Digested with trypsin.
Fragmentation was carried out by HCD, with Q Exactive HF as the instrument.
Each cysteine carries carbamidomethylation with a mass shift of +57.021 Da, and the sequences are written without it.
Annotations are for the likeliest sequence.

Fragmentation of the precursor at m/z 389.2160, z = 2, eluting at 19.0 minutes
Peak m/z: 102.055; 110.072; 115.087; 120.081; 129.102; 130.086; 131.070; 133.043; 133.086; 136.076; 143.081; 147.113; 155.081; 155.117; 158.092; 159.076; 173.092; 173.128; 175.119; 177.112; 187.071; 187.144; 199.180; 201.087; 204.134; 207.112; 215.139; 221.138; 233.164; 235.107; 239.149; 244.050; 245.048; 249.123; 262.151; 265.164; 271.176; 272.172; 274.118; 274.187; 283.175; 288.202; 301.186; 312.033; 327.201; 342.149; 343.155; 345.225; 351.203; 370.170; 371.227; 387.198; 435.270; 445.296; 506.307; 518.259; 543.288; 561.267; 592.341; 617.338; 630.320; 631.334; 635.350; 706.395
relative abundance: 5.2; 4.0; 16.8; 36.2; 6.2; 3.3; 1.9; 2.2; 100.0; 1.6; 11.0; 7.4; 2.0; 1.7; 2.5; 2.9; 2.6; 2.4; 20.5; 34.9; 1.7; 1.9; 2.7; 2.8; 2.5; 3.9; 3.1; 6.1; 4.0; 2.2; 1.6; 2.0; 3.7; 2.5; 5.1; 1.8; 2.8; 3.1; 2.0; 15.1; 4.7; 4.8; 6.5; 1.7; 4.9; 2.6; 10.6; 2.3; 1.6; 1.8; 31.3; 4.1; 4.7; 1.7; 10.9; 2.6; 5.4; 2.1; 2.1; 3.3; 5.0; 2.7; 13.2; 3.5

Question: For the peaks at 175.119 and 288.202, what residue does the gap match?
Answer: It works out to 113.083, which fits leucine or isoleucine (L/I) (residue mass 113.084).

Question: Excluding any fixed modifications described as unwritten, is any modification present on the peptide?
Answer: None to report.

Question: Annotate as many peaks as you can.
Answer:
120.08 imm(F)
175.12 y1+
115.09 a2+
635.35 y5+
143.08 b2+
506.31 y4+
102.06 imm(E)
288.20 y2+
435.27 y3+
617.34 y5-H2O+
271.18 y2-NH3+
158.09 y1-NH3+

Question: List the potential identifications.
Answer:
* AAEAFLR (confident)

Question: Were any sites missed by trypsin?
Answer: No missed sites.

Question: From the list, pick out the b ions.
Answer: b2.

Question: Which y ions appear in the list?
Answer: y1, y2, y3, y4 and y5.

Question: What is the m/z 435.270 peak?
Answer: The peak at m/z 435.270 comes from y3+, that is, the last 3 residues (FLR), charge 1+.